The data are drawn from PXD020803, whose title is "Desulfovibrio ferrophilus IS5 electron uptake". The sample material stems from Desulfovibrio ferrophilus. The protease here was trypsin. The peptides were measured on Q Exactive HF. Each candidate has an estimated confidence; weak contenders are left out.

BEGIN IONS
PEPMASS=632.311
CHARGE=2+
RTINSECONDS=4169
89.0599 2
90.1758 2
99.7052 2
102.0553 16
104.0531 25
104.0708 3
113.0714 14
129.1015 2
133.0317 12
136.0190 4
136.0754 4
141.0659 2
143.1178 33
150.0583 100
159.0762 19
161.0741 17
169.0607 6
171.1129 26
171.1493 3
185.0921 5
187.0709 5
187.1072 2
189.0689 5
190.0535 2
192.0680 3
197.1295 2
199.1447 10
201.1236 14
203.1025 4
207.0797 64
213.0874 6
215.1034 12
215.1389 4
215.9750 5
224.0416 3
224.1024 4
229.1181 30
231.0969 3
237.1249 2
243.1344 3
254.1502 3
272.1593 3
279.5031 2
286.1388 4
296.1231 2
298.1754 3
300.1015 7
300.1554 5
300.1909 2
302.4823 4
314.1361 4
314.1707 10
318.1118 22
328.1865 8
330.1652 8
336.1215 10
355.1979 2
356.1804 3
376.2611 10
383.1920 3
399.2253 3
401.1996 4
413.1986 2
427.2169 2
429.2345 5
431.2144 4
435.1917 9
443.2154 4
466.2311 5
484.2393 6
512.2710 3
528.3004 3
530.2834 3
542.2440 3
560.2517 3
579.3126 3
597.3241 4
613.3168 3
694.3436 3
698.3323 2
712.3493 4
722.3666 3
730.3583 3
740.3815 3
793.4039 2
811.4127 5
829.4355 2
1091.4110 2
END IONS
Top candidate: GLETTLDVVEGM (almost certain)
PTMs: none | Chemical formula: C53H90N12O21S | Calculated mass: 1262.6064 Da | Matched intensity: 75% | Source protein: Chaperonin GroEL (groEL, A0A2Z6B343) | Organism: Desulfovibrio ferrophilus | Specificity: one end was not made by the enzyme
Fragment matches: immonium E at 102.0553, immonium M at 104.0531, a2+ at 143.1178, y1+ at 150.0583, int. EG-CO at 159.0762, int. EG-H2O at 169.0607, b2+ at 171.1129, int. VV-CO at 171.1493, int. TT-H2O at 185.0921, int. EG at 187.0709, int. DV-CO at 187.1072, y2-H2O+ at 189.0689, int. TL-H2O at 197.1295, int. VV at 199.1447, int. LD-CO at 201.1236, int. TT at 203.1025, y2+ at 207.0797, int. ET-H2O at 213.0874, int. DV at 215.1034, int. TL at 215.1389, int. LD at 229.1181, int. ET at 231.0969, int. LE at 243.1344, a3+ at 272.1593, int. VEG at 286.1388, b3+ at 300.1554, int. DVV at 314.1707, y3-H2O+ at 318.1118, int. LDV at 328.1865, int. TLD at 330.1652, y3+ at 336.1215, b4-H2O+ at 383.1920, b4+ at 401.1996, int. TLDV at 429.2345, int. TTLD at 431.2144, y4+ at 435.1917, int. DVVE at 443.2154, b5-H2O+ at 484.2393, b6-H2O+ at 597.3241, b7-H2O+ at 712.3493, b7+ at 730.3583, b8-H2O+ at 811.4127, b8+ at 829.4355